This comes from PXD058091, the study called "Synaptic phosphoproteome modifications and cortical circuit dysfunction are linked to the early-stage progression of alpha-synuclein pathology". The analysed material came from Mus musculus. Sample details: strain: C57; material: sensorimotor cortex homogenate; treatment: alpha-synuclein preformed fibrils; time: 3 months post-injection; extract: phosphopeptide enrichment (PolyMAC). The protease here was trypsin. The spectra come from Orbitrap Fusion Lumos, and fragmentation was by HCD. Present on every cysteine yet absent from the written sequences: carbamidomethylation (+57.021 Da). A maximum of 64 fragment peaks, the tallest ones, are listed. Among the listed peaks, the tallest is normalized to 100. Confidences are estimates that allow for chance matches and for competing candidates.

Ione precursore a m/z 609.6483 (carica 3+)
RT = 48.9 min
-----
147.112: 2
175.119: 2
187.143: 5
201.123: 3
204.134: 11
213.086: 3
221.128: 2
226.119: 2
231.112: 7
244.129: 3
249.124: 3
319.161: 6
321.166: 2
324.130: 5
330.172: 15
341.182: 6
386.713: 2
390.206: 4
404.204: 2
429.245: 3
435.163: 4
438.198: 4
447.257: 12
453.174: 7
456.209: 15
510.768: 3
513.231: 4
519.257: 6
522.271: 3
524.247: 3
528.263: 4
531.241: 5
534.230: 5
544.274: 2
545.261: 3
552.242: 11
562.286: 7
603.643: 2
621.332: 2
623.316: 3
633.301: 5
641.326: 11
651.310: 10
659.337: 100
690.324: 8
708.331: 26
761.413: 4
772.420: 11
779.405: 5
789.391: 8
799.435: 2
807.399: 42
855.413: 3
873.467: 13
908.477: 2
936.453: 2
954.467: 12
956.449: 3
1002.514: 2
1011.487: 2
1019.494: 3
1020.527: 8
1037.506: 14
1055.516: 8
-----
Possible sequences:
#1 EGHEVVGVFTIPDKDGK, confident, 99%
Modified residues: none; Elemental formula: C81H127N21O27; Theoretical neutral mass: 1825.9210 Da; Error: +1.1 ppm; Intensity explained: 90%; Cleavages seen: 14 of 16; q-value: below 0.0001; Organism: Mus musculus
Ion assignments: {"659.337": "y6", "807.399": "b8", "708.331": "b7", "330.172": "y6²⁺", "456.209": "PDKD internal", "1037.506": "b10-H2O", "873.467": "y8", "954.467": "b9", "447.257": "y4", "552.242": "b5", "772.420": "y7", "641.326": "y6-H2O", "204.134": "y2", "651.310": "b6", "1055.516": "b10", "1020.527": "y9", "789.391": "b8-H2O", "690.324": "b7-H2O", "453.174": "b4", "231.112": "FT-H2O internal", "562.286": "y5", "519.257": "b10-H2O²⁺", "319.161": "y3", "341.182": "PDK internal", "534.230": "b5-H2O", "633.301": "b6-H2O", "779.405": "a8", "324.130": "b3", "513.231": "PDKDG internal", "528.263": "b10²⁺", "435.163": "b4-H2O", "510.768": "y9²⁺", "213.086": "PD internal", "249.124": "FT internal", "429.245": "y4-H2O", "545.261": "y5-NH3", "244.129": "DK internal", "623.316": "a6", "524.247": "a5", "221.128": "FT-CO internal", "147.112": "y1", "404.204": "b8²⁺", "321.166": "y6-H2O²⁺", "603.643": "precursor-H2O³⁺", "936.453": "b9-H2O", "544.274": "y5-H2O", "386.713": "y7²⁺"}